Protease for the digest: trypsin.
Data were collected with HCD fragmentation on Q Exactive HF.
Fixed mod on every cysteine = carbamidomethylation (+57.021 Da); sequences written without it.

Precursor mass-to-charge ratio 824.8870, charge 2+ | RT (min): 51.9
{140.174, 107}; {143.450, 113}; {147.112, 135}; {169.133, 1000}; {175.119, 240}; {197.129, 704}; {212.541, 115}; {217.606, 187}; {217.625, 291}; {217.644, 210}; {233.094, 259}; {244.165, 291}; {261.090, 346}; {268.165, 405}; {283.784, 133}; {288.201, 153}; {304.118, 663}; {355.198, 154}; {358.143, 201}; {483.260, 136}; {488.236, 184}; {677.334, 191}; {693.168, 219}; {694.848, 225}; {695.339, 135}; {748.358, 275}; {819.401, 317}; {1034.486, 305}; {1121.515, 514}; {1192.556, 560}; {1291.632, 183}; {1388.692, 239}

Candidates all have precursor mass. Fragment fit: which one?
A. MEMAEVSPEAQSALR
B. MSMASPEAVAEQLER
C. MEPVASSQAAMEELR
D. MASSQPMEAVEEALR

(C)
Ion types: b and y; matched: 5 for A, 1 for B, 13 for C and 2 for D.

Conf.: confident
Fragment assignments: 169.133 PV-CO internal, 175.119 y1, 197.129 PV internal, 233.094 a2, 261.090 b2, 268.165 PVA internal, 288.201 y2, 355.198 PVAS internal, 358.143 b3, 677.334 y5, 694.848 y13^2+, 748.358 y6, 819.401 y7, 1034.486 y9, 1121.515 y10, 1192.556 y11, 1291.632 y12, 1388.692 y13